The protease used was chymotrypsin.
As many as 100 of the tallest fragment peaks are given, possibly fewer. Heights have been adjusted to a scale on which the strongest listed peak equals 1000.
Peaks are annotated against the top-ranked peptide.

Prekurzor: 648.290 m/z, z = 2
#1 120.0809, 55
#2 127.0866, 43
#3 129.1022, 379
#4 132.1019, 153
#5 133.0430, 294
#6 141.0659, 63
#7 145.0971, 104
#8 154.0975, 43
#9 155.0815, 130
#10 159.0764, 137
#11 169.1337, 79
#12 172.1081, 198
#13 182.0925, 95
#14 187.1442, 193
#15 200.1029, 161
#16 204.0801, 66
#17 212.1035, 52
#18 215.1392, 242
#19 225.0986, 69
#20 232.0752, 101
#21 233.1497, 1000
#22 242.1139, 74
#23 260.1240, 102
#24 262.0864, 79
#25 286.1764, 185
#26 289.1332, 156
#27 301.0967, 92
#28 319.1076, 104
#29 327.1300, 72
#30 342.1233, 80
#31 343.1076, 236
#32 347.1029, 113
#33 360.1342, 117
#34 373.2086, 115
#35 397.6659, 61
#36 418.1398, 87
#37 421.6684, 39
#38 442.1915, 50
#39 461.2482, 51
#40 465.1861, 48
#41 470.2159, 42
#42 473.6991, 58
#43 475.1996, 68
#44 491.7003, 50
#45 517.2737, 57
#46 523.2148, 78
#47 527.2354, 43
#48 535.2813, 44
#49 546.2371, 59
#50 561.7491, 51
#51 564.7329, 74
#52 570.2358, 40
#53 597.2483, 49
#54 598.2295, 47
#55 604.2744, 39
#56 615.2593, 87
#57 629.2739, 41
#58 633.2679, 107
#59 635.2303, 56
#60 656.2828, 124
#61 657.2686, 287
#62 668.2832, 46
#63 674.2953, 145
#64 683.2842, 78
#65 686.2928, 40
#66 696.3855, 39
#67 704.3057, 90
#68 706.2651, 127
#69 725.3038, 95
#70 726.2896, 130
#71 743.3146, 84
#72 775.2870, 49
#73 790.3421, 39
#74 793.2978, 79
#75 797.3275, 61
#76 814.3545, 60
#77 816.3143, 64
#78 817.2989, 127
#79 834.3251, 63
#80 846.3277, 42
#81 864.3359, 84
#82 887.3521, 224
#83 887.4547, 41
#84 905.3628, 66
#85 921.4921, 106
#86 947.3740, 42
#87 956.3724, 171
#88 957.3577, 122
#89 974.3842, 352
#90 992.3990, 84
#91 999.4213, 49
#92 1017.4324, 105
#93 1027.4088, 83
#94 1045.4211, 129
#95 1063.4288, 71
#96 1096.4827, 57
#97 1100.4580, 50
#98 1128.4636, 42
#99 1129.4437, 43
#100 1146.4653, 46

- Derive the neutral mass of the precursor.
  The m/z less the proton mass (1.00728), all multiplied by 2, is 1294.565 Da.

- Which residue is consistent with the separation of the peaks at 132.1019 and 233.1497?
  Taking the difference yields 101.0478, in agreement with threonine (T), residue mass 101.0477.

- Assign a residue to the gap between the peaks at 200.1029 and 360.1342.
  Gap: 160.0313 | Match: cysteine (C) with carbamidomethylation | Residue mass: 160.0306

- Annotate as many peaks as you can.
  132.1019 y1 +L, 233.1497 y2 +T, 1096.4827 y10, 200.1029 b2 +QA, 360.1342 b3 +C[Carbamidomethyl], 674.2953 b6 +KGE, 834.3251 b7 +C[Carbamidomethyl], 905.3628 b8 +A, 992.3990 b9 +S, 1063.4288 b10 +A, 215.1392 y2-H2O, 286.1764 y3-H2O, 373.2086 y4-H2O, 604.2744 y6-H2O, 790.3421 y8-H2O, 182.0925 b2-H2O, 342.1233 b3-H2O, 343.1076 b3-NH3, 470.2159 b4-H2O, 527.2354 b5-H2O, 656.2828 b6-H2O, 657.2686 b6-NH3, 816.3143 b7-H2O, 817.2989 b7-NH3, 887.3521 b8-H2O, 974.3842 b9-H2O, 1045.4211 b10-H2O, 523.2148 b10-H2O++, 1146.4653 b11-H2O, 172.1081 a2, 141.0659 int(AS-H2O), 159.0764 int(AS), 204.0801 int(AC[Carbamidomethyl]-CO), 232.0752 int(AC[Carbamidomethyl]), 242.1139 int(SAT-H2O), 260.1240 int(SAT), 289.1332 int(C[Carbamidomethyl]K), 301.0967 int(C[Carbamidomethyl]AS-H2O), 319.1076 int(C[Carbamidomethyl]AS), 347.1029 int(GEC[Carbamidomethyl]), 418.1398 int(GEC[Carbamidomethyl]A), 475.1996 int(C[Carbamidomethyl]KGE), 133.0430 C(cam) immonium

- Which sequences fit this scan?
  QAC[Carbamidomethyl]KGEC[Carbamidomethyl]ASATL
Confidence: 0.99